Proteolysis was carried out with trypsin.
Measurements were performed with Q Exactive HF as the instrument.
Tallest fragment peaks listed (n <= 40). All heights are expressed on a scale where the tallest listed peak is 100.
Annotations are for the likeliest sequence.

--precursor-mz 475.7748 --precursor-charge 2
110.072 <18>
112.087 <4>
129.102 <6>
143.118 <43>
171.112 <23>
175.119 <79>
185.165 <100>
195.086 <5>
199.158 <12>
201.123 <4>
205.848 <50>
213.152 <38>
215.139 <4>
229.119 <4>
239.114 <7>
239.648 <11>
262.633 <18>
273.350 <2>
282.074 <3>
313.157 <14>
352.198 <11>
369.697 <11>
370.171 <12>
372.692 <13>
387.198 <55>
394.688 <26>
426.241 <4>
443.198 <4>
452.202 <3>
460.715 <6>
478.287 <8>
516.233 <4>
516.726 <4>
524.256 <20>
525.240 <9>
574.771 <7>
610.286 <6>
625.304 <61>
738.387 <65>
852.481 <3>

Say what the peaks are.
175.119 [y1], 387.198 [y3], 524.256 [y4], 262.633 [y4++], 625.304 [y5], 313.157 [y5++], 738.387 [y6], 369.697 [y6++], 426.241 [y7++], 370.171 [y3-NH3], 185.165 [a2], 215.139 [internal IT], 239.114 [internal TH], 352.198 [internal ITH], 110.072 [immonium H], 112.087 [immonium R-NH3]

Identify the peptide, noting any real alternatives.
* VIITHPDR 0.99

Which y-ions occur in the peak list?
y1, y3, y4, y5, y6 and y7.

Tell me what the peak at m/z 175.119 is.
For m/z 175.119, the assignment is y1: the last residue (R), charge 1+.

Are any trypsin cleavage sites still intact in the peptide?
No missed cleavages.